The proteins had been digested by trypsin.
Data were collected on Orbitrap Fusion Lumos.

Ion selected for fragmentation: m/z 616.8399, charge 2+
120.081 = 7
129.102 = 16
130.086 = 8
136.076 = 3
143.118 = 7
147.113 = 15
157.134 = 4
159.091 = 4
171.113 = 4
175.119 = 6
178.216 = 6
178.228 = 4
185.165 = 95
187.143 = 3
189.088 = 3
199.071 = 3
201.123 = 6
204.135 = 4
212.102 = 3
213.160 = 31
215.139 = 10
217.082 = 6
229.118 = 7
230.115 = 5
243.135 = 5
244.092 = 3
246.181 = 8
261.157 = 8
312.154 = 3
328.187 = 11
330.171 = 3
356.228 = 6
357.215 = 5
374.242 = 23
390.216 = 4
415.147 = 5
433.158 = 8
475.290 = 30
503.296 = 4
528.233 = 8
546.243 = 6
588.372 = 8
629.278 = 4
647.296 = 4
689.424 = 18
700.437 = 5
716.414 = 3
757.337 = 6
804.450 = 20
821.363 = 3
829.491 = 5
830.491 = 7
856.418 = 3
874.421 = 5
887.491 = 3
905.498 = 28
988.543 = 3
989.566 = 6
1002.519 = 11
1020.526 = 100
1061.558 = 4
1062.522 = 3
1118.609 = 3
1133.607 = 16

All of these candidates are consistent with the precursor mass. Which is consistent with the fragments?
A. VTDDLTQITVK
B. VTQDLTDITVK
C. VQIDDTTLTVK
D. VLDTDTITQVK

D, VLDTDTITQVK.

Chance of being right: 0.99
Annotation:
y1-H2O: 129.102
y1-NH3: 130.086
y1: 147.113
a2: 185.165
internal TI-CO: 187.143
internal DT-CO: 189.088
internal DT-H2O: 199.071
internal LD-CO: 201.123
internal TQ-H2O: 212.102
b2: 213.160
internal TI: 215.139
internal DT: 217.082
internal LD: 229.118
internal TQ: 230.115
y2: 246.181
b3: 328.187
y3-H2O: 356.228
y3-NH3: 357.215
y3: 374.242
internal DTDT: 433.158
y4: 475.290
y5: 588.372
y6: 689.424
y7: 804.450
y8-H2O: 887.491
y8: 905.498
y9-H2O: 1002.519
y9: 1020.526
y10: 1133.607